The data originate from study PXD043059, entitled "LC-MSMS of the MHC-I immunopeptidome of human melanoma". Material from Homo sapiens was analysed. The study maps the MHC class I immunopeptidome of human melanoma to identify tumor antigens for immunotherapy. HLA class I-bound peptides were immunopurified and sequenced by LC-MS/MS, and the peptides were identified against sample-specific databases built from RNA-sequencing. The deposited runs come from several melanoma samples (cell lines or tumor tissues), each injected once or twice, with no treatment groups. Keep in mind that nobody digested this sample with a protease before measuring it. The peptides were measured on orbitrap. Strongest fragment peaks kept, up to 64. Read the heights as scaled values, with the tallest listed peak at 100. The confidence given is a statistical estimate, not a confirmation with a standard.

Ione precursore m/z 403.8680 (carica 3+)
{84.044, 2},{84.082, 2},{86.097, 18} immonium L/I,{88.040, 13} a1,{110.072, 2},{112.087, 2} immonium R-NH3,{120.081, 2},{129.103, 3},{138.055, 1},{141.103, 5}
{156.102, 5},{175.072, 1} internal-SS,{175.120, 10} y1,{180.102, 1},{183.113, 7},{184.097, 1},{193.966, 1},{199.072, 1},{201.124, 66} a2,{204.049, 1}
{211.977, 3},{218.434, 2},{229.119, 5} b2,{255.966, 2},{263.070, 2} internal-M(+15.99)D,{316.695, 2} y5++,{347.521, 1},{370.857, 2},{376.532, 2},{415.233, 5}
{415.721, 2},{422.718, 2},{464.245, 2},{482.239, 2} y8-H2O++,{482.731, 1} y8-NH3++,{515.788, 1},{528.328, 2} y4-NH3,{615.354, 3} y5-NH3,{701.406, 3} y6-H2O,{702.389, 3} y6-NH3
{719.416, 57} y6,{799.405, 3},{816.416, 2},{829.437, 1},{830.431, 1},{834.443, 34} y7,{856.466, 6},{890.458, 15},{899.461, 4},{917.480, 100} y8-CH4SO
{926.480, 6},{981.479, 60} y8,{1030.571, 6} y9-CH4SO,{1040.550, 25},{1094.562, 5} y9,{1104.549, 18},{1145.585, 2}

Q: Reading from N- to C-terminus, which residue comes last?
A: R = arginine.

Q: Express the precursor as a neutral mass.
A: 1208.582 Da [(m/z − 1.00728) × 3].

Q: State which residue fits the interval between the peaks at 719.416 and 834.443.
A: The spacing of 115.027 matches aspartate (D), whose residue mass is 115.027.

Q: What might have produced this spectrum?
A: DIM(+15.99)DSSLTRR (confidence 0.99)

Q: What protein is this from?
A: Farnesyl pyrophosphate synthase (FDPS, P14324), residues 170 to 179.

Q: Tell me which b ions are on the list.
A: b2.

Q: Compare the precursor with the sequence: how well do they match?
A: Against the calculated m/z of 403.8679, the error is +0.2 ppm.

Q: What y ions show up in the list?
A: y1, y5, y6, y7, y8 and y9.